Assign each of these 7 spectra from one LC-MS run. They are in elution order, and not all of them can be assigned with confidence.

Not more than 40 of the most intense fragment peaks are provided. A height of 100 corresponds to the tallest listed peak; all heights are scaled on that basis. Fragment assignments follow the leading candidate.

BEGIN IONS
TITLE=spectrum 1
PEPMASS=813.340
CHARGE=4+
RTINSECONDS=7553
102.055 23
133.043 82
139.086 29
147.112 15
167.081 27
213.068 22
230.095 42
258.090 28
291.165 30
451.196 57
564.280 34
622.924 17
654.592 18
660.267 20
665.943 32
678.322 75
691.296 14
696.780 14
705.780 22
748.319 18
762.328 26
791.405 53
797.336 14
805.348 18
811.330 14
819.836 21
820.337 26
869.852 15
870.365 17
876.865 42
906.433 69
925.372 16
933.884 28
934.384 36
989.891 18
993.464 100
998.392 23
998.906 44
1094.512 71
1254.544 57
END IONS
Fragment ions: y(1) at 147.112, y(3) at 291.165, y(4) at 451.196, y(5) at 564.280, y(6) at 678.322, y(7) at 791.405, y(8) at 906.433, y(9) at 993.464, y(10) at 1094.512, y(11) at 1254.544, b(2) at 258.090, b(12) 2+ at 705.780, b(13) 2+ at 762.328, b(14) 2+ at 819.836, b(15) 2+ at 876.865, b(16) 2+ at 933.884, b(16) 3+ at 622.924, b(17) 3+ at 665.943, y(14)-H2O 2+ at 797.336, b(12)-H2O 2+ at 696.780, b(14)-NH3 2+ at 811.330, b(16)-NH3 2+ at 925.372, b(17)-NH3 2+ at 989.891, a(1) at 133.043, a(2) at 230.095, immonium E at 102.055, b(14) 2+ 13C at 820.337, b(16) 2+ 13C at 934.384
Top candidate: C[Carbamidomethyl]PPGFTQHHTSC[Carbamidomethyl]IDNNEC[Carbamidomethyl]TSDINLC[Carbamidomethyl]GSK at M+1, probability 0.80 or C[Carbamidomethyl]PPGFTQHHTSC[Carbamidomethyl]IDNN[Deamidated]EC[Carbamidomethyl]TSDINLC[Carbamidomethyl]GSK, probability 0.05
Organism: Homo sapiens

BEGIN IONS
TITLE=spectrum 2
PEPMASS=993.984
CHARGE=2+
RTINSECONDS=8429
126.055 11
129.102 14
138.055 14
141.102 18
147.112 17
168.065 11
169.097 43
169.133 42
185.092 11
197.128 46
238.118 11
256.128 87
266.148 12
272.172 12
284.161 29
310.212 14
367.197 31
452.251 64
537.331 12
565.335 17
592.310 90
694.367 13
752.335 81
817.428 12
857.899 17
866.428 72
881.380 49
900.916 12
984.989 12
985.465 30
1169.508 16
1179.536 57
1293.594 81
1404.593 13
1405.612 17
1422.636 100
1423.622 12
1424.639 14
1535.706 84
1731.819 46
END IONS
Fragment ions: y(1) at 147.112, y(3) at 367.197, y(5) at 592.310, y(6) at 752.335, y(7) at 881.380, y(10) at 1179.536, y(11) at 1293.594, y(12) at 1422.636, y(13) at 1535.706, y(15) at 1731.819, y(15) 2+ at 866.428, b(2) at 169.097, b(3) at 256.128, b(5) at 452.251, b(6) at 565.335, b(7) at 694.367, y(1)-H2O at 129.102, y(12)-NH3 at 1405.612, y(15)-NH3 2+ at 857.899, y(16)-H2O 2+ at 900.916, b(3)-H2O at 238.118, a(2) at 141.102, parent-H2O 2+ at 984.989, parent-NH3 2+ at 985.465, int(PV-CO) at 169.133, int(SP) at 185.092, int(PV) at 197.128, int(SPV-H2O) at 266.148, int(SPV) at 284.161, int(PVI) at 310.212
Top candidate: PASPVIENGQLEC[Carbamidomethyl]PQGYK, probability 0.99
PTMs: carbamidomethylation on C13
Calculated monoisotopic mass: 1985.9517 Da
Backbone bonds with an ion: 11 of 17
Organism: Homo sapiens
Residues the ladder does not order: P1-A2, P4-V5, G9-L11, P14-Q15, G16-Y17

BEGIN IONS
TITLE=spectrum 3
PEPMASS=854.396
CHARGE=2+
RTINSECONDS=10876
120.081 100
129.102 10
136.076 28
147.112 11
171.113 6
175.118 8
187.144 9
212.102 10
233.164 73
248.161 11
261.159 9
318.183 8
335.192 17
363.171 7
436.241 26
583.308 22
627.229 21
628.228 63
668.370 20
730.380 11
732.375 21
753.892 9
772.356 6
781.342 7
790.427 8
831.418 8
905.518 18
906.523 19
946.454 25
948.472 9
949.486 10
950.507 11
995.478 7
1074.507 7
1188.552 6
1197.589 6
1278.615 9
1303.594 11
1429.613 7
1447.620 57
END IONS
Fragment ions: y(1) at 147.112, y(2) at 248.161, y(3) at 335.192, y(4) at 436.241, y(5) at 583.308, y(6) at 730.380, y(7) at 831.418, y(8) at 946.454, y(9) at 1074.507, y(10) at 1188.552, y(11) at 1303.594, y(13) at 1447.620, b(2) at 261.159, b(3) at 318.183, y(1)-H2O at 129.102, y(13)-H2O at 1429.613, y(14)-NH3 2+ at 772.356, a(2) at 233.164, int(LG) at 171.113, immonium F at 120.081
Top candidate: FLGSDNQDTFFTSTK, probability 0.99
PTMs: none
Calculated monoisotopic mass: 1706.7788 Da
Backbone bonds with an ion: 13 of 14
Organism: Homo sapiens
Residues the ladder does not order: F1-L2

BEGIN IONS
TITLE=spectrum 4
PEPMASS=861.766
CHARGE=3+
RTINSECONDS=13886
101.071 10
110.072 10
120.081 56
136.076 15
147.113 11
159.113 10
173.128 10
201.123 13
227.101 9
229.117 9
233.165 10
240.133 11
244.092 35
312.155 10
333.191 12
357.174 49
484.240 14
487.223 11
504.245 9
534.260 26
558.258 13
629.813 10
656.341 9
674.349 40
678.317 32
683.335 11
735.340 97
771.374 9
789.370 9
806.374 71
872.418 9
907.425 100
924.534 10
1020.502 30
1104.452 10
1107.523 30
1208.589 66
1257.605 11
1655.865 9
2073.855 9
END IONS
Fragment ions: y(1) at 147.113, y(2) at 333.191, y(5) at 534.260, y(7) at 678.317, y(8) at 735.340, y(9) at 806.374, y(10) at 907.425, y(11) at 1020.502, y(12) at 1107.523, y(13) at 1208.589, b(2) at 244.092, b(3) at 357.174, b(4) at 504.245, b(6) at 674.349, b(7) at 789.370, b(4)-NH3 at 487.223, b(5)-NH3 at 558.258, b(6)-H2O at 656.341, b(7)-H2O at 771.374, b(8)-H2O at 872.418, b(12)-H2O at 1257.605, a(1) at 101.071, int(TV-CO) at 173.128, int(TV) at 201.123, int(DL) at 229.117, immonium F at 120.081
Top candidate: QDLFAVDTQVGTVTSLTAGGSGGSWK at M+1, probability 0.90
PTMs: none
Calculated monoisotopic mass: 2581.2660 Da
Backbone bonds with an ion: 15 of 25
Organism: Homo sapiens
Residues the ladder does not order: Q1-D2, A5-V6, T8-V13, G20-S21, G22-S24

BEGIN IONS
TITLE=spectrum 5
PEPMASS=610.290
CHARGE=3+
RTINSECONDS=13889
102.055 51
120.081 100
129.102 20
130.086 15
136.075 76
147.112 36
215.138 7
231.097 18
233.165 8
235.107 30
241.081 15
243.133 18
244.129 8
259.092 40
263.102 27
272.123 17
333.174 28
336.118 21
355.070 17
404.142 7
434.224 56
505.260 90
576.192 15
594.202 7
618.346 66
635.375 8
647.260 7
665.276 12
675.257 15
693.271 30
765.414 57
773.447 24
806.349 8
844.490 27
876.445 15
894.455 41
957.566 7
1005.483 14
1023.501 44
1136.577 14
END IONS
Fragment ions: y(1) at 147.112, y(3) at 333.174, y(4) at 434.224, y(5) at 505.260, y(6) at 618.346, y(7) at 765.414, y(8) at 894.455, y(9) at 1023.501, y(10) at 1136.577, b(2) at 259.092, b(5) at 594.202, b(6) at 693.271, b(7) at 806.349, y(1)-H2O at 129.102, y(1)-NH3 at 130.086, y(5)-H2O 2+ at 244.129, y(8)-H2O at 876.445, y(9)-H2O at 1005.483, b(2)-H2O at 241.081, b(3)-H2O at 404.142, b(5)-H2O at 576.192, b(6)-H2O at 675.257, a(1) at 102.055, a(2) at 231.097, a(6) at 665.276, int(IE-CO) at 215.138, int(IE) at 243.133, int(N[Deamidated]GV) at 272.123, int(YN[Deamidated]G) at 336.118, immonium F at 120.081, immonium Y at 136.075
Top candidate: EEYN[Deamidated]GVIEEFLATGEK, probability 0.99
PTMs: deamidation on N4
Calculated monoisotopic mass: 1827.8414 Da
Backbone bonds with an ion: 11 of 15
Organism: Homo sapiens
Residues the ladder does not order: Y3-G5, G14-E15

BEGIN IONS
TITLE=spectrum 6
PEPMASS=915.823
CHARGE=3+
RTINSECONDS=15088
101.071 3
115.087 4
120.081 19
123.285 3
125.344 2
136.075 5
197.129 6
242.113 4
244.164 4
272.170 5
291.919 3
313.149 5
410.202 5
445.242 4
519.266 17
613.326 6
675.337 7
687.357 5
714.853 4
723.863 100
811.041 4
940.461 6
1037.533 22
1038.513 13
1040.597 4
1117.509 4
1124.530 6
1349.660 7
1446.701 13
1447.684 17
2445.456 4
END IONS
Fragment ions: y(2) at 244.164, y(6) at 613.326, y(9) at 940.461, y(10) at 1037.533, y(10) 2+ at 519.266, y(11) at 1124.530, y(13) at 1349.660, y(13) 2+ at 675.337, y(14) at 1446.701, y(14) 2+ at 723.863, b(7) at 687.357, y(14)-H2O 2+ at 714.853, b(3)-H2O at 242.113, int(PQS) at 313.149, int(PPQS) at 410.202, immonium Q at 101.071
Top candidate: ASTVLSQIVASIQPPQSPPETPQSGPK at M+1, probability 0.90
PTMs: none
Calculated monoisotopic mass: 2743.4392 Da
Backbone bonds with an ion: 8 of 26
Organism: Homo sapiens
Residues the ladder does not order: A1-Q7, I8-Q13, P15-Q16, P19-T21, P22-G25, P26-K27

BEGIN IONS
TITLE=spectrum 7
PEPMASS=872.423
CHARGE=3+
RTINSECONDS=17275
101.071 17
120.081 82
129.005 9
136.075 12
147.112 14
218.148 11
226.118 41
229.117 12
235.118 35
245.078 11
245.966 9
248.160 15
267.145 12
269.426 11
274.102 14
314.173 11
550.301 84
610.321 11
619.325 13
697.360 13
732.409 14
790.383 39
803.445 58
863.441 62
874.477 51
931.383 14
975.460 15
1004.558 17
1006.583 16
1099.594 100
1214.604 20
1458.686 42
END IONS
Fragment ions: y(1) at 147.112, y(2) at 248.160, y(5) at 619.325, y(6) at 732.409, y(7) at 803.445, y(8) at 874.477, y(10) at 1099.594, y(10) 2+ at 550.301, y(11) at 1214.604, y(13) at 1458.686, a(2) at 267.145, int(PQ) at 226.118, int(ID) at 229.117, int(SDA) at 274.102, immonium Q at 101.071, immonium F at 120.081
Top candidate: FFQSFSDALIDEDPQAALEELTK at M+1, probability 0.65 or FFQ[Deamidated]SFSDALIDEDPQAALEELTK, probability 0.25
The extra dalton could be deamidation or an isotope peak.
Organism: Homo sapiens

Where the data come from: Taxonomy: Homo sapiens. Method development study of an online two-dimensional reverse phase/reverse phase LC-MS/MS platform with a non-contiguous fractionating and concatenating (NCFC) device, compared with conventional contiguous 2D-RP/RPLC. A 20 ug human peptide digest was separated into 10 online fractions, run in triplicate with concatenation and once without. Proteins were cut into peptides with trypsin. Fragment ions were generated by HCD.